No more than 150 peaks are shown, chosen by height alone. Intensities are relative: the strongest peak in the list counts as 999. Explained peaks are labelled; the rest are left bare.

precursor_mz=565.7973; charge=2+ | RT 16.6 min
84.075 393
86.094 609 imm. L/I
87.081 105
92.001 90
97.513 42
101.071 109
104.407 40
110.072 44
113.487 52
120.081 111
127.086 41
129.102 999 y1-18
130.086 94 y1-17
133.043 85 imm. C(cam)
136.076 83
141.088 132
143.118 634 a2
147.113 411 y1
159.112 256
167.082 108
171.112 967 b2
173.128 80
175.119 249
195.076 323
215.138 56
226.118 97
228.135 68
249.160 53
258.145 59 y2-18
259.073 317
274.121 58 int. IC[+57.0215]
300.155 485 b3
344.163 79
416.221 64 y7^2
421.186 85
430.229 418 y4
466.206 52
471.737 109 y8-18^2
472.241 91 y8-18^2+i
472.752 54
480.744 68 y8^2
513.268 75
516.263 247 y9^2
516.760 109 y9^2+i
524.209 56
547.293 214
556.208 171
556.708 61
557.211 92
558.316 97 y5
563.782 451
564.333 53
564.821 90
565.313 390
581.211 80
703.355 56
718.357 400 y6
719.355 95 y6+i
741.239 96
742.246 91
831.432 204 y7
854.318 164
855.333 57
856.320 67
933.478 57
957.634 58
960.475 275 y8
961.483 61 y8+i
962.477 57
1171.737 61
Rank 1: VAEIC[+57.0215]KPGEK
Confidence in the match: confident, 99%
Elemental formula: C48H83N13O16S; Calculated monoisotopic mass: 1129.5801 Da; Intensity explained: 54%; Bonds covered: 7 of 9; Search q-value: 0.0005; Neutral mass: 1129.580 Da; Order not fixed by the main ion series: P7-E9

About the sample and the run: Sampled organism(s): Musa AAB Group. Fruit pulp proteomes of two plantain banana cultivars were followed from bunch emergence to maturity to study starch and sugar synthesis and breakdown. Five plants per cultivar were sampled repeatedly, one fruit per plant, at successive weeks after bunch emergence (6 to 12 weeks analysed by proteomics), combined with metabolite quantification and flux modelling. Protease for the digest: trypsin. The measurements were made on Q Exactive.